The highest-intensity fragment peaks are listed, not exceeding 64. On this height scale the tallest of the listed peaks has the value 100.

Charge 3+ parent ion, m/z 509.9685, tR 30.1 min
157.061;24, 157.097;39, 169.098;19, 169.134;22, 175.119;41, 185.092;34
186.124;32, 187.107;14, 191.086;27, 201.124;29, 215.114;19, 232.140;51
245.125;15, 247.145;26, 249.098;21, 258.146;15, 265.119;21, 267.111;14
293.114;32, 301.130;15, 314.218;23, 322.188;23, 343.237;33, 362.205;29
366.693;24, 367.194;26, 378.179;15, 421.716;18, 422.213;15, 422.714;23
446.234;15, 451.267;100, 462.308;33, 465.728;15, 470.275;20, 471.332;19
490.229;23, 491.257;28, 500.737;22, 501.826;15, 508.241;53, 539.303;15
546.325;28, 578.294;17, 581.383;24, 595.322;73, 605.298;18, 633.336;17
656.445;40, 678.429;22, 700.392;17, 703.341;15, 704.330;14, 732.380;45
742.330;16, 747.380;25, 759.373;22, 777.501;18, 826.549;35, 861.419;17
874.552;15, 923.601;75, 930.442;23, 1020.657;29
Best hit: KYESPPGIK[Carbamidomethyl]KPVK
Conf.: 85%
Close rivals: another sequence or form - 15%
Molecular formula: C71H118N18O19
Error: +1.1 ppm
Matched intensity: 27%
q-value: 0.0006
Taxon: Bombyx mori
Neutral mass: 1526.884 Da
Residues the ladder does not order: Y2-S4, P11-K13
Matched peaks: 343.237 y3+ | 462.308 y8++ | 471.332 y4+ | 490.229 b4-H2O+ | 508.241 b4+ | 605.298 b5+ | 633.336 b11-NH3++ | 656.445 y5+ | 678.429 int(PPGIK[Carbamidomethyl]K) | 700.392 y12++ | 742.330 b7-NH3+ | 759.373 b7+ | 826.549 y7+ | 923.601 y8+ | 1020.657 y9+

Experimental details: Source organism: Bombyx mori. Sample details: material: whole animal; time: egg, freshly laid (white); stage: egg. The protease used was trypsin. The instrument was Orbitrap Exploris 480, and the fragmentation method was HCD.